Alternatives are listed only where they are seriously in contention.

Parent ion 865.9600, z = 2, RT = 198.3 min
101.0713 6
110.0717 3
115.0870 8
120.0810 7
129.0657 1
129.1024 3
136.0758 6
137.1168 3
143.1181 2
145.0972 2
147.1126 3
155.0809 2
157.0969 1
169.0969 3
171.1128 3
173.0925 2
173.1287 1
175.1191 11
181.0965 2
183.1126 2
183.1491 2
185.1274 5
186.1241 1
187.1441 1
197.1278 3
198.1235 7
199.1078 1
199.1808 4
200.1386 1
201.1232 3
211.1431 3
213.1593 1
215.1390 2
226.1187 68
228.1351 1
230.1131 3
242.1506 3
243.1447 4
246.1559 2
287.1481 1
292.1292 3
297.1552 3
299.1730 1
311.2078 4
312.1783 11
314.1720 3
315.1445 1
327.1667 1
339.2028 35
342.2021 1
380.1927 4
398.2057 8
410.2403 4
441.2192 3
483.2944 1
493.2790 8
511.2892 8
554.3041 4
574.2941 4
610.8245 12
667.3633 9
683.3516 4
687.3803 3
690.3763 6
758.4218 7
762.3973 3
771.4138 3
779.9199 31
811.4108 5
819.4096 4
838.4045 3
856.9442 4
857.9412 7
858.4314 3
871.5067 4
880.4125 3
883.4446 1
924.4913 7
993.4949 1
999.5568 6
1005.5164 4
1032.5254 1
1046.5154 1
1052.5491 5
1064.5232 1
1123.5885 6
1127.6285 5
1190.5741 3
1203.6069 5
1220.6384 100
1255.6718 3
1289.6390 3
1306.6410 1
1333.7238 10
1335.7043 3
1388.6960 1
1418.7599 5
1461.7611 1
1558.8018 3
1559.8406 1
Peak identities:
m/z 101.0713: imm. Q
m/z 110.0717: imm. H
m/z 145.0972: a2
m/z 155.0809: b2-18
m/z 169.0969: PA internal
m/z 171.1128: TP-28 internal
m/z 173.0925: b2
m/z 175.1191: y1
m/z 181.0965: TP-18 internal
m/z 183.1491: LP-28 internal
m/z 198.1235: PQ-28 internal
m/z 199.1078: TP internal
m/z 211.1431: LP internal
m/z 226.1187: PQ internal
m/z 242.1506: a3
m/z 297.1552: PAQ internal
m/z 312.1783: y2
m/z 327.1667: TPQ internal
m/z 339.2028: PQL internal
m/z 380.1927: b4-18
m/z 398.2057: b4
m/z 410.2403: QLPA internal
m/z 441.2192: y3
m/z 483.2944: a5
m/z 493.2790: b5-18
m/z 511.2892: b5
m/z 554.3041: y4
m/z 610.8245: y10^2
m/z 667.3633: y11^2
m/z 683.3516: y5
m/z 771.4138: y13-17^2
m/z 779.9199: y13^2
m/z 811.4108: y6
m/z 924.4913: y7
m/z 1052.5491: y8
m/z 1123.5885: y9
m/z 1203.6069: y10-17
m/z 1220.6384: y10
m/z 1333.7238: y11
Ranked matches:
* ATPQLPAQLQELEHR | 99%
Modifications: none
Chemical formula: C75H123N23O24
Calculated mass: 1729.9111 Da
Bond coverage: 12 of 14
Precursor neutral mass: 1729.905 Da

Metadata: The sample material stems from Homo sapiens. Enzymatic digestion was performed using trypsin. Fragmentation mode: HCD.